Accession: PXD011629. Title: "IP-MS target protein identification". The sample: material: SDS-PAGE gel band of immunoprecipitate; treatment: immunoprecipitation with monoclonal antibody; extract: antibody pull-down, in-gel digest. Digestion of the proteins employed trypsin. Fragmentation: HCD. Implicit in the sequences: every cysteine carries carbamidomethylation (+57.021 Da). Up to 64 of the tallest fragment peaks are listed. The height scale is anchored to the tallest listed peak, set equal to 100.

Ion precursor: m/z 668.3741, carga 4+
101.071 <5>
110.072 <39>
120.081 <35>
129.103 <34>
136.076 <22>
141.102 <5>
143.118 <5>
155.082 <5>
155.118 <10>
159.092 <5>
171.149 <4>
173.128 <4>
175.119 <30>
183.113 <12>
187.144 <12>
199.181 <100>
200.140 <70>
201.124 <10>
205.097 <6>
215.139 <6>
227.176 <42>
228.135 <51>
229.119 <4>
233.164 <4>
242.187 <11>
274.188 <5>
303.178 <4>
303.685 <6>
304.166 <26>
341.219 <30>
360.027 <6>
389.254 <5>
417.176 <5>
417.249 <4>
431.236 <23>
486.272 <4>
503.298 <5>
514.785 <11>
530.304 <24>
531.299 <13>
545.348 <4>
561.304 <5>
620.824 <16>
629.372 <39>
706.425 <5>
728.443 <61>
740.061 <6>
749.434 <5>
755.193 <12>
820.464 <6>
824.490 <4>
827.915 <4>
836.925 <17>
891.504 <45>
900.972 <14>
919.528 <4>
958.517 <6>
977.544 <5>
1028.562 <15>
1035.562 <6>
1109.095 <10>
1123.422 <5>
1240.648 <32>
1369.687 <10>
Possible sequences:
1) ILNIFGVIKGFVEPDHYVVVGAQR | firm
Monoisotopic mass: 2669.4693 Da
Matched intensity: 79%
Bond coverage: 16 of 23
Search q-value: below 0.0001
Protein match: Transferrin receptor protein 1 (TFRC, P02786)
Protein positions: 386-409
Labelled peaks:
101.071: imm. Q
110.072: imm. H
120.081: imm. F
136.076: imm. Y
175.119: y(1)
199.181: a(2)
200.140: internal LN-28
201.124: internal VE-28
205.097: internal FG
227.176: b(2)
228.135: internal LN
229.119: internal VE
242.187: internal IK
303.178: y(2)
304.166: internal FGV
341.219: b(3)
417.249: internal IFGV
431.236: y(4)
514.785: y(9)^2
530.304: y(5)
620.824: y(11)^2
629.372: y(6)
728.443: y(7)
827.915: y(15)-18^2
836.925: y(15)^2
891.504: y(8)
900.972: y(16)^2
1028.562: y(9)
1035.562: y(19)^2
1109.095: y(20)^2
1240.648: y(11)
1369.687: y(12)